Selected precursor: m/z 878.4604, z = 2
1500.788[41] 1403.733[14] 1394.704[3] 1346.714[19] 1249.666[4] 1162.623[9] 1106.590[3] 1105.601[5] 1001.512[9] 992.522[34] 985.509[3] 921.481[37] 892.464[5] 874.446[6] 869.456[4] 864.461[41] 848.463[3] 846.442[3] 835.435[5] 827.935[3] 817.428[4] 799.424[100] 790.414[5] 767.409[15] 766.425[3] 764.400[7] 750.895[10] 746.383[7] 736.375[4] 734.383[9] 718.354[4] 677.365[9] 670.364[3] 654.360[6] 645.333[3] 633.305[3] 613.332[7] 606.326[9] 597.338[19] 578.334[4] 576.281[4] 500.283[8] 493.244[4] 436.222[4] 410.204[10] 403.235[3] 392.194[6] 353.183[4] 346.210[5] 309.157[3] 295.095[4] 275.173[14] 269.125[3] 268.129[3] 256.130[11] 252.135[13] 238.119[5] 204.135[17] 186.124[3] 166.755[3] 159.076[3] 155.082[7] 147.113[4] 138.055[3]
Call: TGPPGPSGIAGPP(ox)GPPGAAGK, 75%
Precursor neutral mass: 1754.906 Da
Assignments: y19²⁺ = 799.42, y10 = 864.46, y18 = 1500.79, y11 = 921.48, y12 = 992.52, y7 = 597.34, y16 = 1346.71, y2 = 204.14, y9 = 767.41, y3 = 275.17, y17 = 1403.73, internal GPP = 252.14, b3 = 256.13, b5 = 410.20, y18²⁺ = 750.90, y14 = 1162.62, y6 = 500.28, b9 = 764.40, b9-H2O = 746.38, internal GP = 155.08, y8 = 654.36, b5-H2O = 392.19, b11-H2O = 874.45, b3-H2O = 238.12, b11 = 892.46, b10 = 835.44, y4 = 346.21, y13 = 1105.60, y19-H2O²⁺ = 790.41, b7-H2O = 576.28, precursor-H2O²⁺ = 869.46, b4 = 353.18, b10-H2O = 817.43, internal PPGPSG = 493.24, y1 = 147.11, y15 = 1249.67, internal PPGPS = 436.22, internal GPPG = 309.16, y2-H2O = 186.12, y20²⁺ = 827.94, b2 = 159.08, internal GPP(ox) = 268.13, y5 = 403.24, b8-H2O = 633.31

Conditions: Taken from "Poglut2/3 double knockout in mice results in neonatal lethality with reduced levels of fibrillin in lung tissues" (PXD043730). Organism(s): Mus musculus. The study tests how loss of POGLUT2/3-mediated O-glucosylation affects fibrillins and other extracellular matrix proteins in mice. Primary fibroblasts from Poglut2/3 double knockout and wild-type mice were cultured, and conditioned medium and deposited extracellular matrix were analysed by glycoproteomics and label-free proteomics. Digestion enzyme: trypsin. The spectra come from Q Exactive, and fragmentation was by HCD.